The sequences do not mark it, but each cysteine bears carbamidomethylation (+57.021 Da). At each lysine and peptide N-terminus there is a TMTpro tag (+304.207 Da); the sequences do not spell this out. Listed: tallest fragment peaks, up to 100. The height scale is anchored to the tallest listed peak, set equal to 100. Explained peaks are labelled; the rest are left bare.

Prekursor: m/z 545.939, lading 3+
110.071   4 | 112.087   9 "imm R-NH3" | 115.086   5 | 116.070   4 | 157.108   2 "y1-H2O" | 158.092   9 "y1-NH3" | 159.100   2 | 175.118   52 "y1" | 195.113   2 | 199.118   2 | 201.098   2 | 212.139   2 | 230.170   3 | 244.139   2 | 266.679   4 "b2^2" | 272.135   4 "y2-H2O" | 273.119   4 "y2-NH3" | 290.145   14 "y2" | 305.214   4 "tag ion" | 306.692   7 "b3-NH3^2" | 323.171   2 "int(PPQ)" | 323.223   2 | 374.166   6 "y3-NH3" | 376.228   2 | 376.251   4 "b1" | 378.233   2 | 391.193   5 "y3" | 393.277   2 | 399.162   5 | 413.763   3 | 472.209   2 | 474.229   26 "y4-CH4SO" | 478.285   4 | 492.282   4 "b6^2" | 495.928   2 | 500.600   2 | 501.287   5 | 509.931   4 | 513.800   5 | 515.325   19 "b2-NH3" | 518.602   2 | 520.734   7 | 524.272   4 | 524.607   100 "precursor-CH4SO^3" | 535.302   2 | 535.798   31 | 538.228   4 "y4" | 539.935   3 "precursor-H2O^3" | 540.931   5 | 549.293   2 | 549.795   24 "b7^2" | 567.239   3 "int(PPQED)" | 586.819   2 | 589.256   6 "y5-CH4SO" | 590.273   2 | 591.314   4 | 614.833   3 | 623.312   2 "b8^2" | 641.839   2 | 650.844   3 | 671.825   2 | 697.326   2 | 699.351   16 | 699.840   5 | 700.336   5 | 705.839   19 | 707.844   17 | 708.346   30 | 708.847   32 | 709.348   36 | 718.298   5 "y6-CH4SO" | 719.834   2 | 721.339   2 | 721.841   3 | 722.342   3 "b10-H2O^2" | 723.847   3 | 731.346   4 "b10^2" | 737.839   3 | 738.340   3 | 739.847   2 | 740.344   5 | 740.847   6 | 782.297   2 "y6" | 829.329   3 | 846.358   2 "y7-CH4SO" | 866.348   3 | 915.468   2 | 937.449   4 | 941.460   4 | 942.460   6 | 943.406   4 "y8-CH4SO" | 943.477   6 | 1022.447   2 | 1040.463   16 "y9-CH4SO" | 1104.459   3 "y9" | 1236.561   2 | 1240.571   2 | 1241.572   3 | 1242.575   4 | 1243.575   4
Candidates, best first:
#1 ARPPQEDM[Oxidation]TDR | very high
PTMs: oxidation on M8
Molecular formula: C60[13C]7H111N19[15N]2O24S
Explained intensity: 49%
Protein match: Integrin alpha-8 (ITGA8, P53708)
Location: 1042-1052
Neutral mass: 1634.795 Da
Residues the ladder does not order: P3-Q5

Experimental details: The material is from Homo sapiens. Enzyme: trypsin. Instrument used: Orbitrap Exploris 480. Fragmentation used: HCD.